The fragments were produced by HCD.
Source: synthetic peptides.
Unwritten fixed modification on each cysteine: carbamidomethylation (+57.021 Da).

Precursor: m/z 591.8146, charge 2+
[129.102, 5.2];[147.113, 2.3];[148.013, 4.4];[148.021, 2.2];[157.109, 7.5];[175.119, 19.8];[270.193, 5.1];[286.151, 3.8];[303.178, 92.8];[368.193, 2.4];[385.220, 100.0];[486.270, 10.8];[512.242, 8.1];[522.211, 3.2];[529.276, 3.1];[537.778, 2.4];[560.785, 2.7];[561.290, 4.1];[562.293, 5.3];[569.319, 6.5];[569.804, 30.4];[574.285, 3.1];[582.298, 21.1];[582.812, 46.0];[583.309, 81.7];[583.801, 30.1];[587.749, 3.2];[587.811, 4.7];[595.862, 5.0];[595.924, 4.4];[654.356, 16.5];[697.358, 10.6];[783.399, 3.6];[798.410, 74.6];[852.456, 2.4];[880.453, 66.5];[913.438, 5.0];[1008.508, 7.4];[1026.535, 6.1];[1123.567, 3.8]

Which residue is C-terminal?
Residue: arginine (R).

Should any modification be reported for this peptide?
No.

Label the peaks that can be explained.
175.119 y(1)+ | 303.178 y(2)+ | 529.276 y(4)+ | 697.358 y(6)+ | 798.410 y(7)+ | 913.438 y(8)+ | 270.193 b(2)+ | 385.220 b(3)+ | 486.270 b(4)+ | 654.356 b(6)+ | 880.453 b(8)+ | 1008.508 b(9)+ | 157.109 y(1)-H2O+ | 286.151 y(2)-NH3+ | 512.242 y(4)-NH3+ | 582.298 y(5)-H2O+ | 368.193 b(3)-NH3+ | 852.456 a(8)+ | 582.812 parent-H2O++

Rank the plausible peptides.
* RLDTPAPEQR: 0.99